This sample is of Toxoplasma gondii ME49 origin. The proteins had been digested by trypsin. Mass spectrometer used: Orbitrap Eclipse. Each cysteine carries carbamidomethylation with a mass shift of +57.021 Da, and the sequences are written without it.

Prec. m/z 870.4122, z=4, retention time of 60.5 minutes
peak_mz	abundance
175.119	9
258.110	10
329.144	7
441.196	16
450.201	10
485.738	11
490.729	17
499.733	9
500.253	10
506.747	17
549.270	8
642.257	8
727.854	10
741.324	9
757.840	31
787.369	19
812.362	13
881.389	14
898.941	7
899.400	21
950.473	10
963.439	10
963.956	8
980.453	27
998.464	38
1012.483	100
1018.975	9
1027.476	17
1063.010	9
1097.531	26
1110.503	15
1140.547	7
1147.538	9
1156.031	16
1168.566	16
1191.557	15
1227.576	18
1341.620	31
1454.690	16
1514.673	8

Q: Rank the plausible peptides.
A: IM(+15.99)EDHVASVVAGEAQEENVINSQPQGTETSHR
Confidence: 99%

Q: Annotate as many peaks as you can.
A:
175.119 y1 +R
500.253 y4 +TSH
787.369 y7 +GTE
1012.483 y9 +PQ
506.747 y9++
1140.547 y10 +Q
1227.576 y11 +S
1341.620 y12 +N
1454.690 y13 +I
727.854 y13++
898.941 y16++ +ENV
1027.476 y18++ +QE
1063.010 y19++ +A
1156.031 y21++ +GE
1191.557 y22++ +A
642.257 b5
741.324 b6 +V
812.362 b7 +A
899.400 b8 +S
450.201 b8++
998.464 b9 +V
499.733 b9++
1097.531 b10 +V
549.270 b10++
1168.566 b11 +A
963.439 b18++
1018.975 y18-NH3++
1147.538 y21-NH3++
881.389 b8-H2O
441.196 b8-H2O++
980.453 b9-H2O
490.729 b9-H2O++
258.110 int(QE)
329.144 int(EAQ)

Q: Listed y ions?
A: y1, y4, y7, y9, y10, y11, y12, y13, y16, y18, y19, y21 and y22.